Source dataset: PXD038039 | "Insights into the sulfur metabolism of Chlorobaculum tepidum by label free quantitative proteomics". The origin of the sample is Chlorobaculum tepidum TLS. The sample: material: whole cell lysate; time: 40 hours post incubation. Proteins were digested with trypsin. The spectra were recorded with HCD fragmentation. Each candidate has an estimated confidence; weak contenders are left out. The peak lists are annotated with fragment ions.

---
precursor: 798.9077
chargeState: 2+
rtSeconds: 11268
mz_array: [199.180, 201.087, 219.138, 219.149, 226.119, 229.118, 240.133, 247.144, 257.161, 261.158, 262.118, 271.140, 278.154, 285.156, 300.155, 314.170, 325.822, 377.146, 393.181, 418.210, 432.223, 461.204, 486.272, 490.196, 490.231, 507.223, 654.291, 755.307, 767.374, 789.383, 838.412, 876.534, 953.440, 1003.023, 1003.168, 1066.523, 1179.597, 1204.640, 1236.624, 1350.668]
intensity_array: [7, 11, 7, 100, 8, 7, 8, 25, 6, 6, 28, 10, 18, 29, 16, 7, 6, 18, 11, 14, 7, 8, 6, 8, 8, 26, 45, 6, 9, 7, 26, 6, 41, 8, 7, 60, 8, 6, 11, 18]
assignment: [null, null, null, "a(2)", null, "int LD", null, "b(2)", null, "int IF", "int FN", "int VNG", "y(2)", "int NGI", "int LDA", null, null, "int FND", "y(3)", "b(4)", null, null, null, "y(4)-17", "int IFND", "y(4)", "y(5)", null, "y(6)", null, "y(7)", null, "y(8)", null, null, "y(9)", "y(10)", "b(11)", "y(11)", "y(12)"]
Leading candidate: FVNGILDAIFNDMK 99%
Modifications: none | Precursor error: -0.6 ppm | Backbone bonds with an ion: 11 of 13 | Taxon: Chlorobaculum tepidum